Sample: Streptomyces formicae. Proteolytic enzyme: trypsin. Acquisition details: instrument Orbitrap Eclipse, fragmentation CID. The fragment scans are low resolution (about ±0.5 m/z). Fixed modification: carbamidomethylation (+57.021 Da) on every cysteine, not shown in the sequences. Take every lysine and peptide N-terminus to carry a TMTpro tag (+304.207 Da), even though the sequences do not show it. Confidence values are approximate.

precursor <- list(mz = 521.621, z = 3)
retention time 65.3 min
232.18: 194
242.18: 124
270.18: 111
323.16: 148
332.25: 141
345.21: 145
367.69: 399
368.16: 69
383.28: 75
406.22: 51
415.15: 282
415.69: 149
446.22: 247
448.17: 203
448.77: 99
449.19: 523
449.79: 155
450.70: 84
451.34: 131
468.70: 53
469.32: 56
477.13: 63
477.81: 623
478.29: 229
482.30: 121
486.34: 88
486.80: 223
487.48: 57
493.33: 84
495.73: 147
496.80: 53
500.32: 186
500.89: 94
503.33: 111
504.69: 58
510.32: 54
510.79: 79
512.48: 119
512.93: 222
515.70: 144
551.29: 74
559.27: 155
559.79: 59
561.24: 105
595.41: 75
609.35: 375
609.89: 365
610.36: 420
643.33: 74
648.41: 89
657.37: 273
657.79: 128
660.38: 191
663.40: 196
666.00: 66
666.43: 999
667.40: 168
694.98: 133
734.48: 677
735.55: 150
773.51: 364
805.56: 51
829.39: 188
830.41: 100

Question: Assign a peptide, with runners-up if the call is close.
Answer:
- VTSAAYGYTLGR	confident

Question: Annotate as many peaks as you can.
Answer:
m/z 232.18: y2+
m/z 345.21: y3+
m/z 446.22: y4+
m/z 609.35: y5+
m/z 829.39: y7+
m/z 415.15: y7++
m/z 486.34: y9++
m/z 663.40: b4+
m/z 734.48: b5+
m/z 367.69: b5++
m/z 449.19: b6++
m/z 477.81: b7++
m/z 559.27: b8++
m/z 609.89: b9++
m/z 694.98: b11++
m/z 406.22: y7-H2O++
m/z 666.43: y6+ or b10++
m/z 515.70: parent-H2O+++
m/z 735.55: b5+ M+1
m/z 830.41: y7+ M+1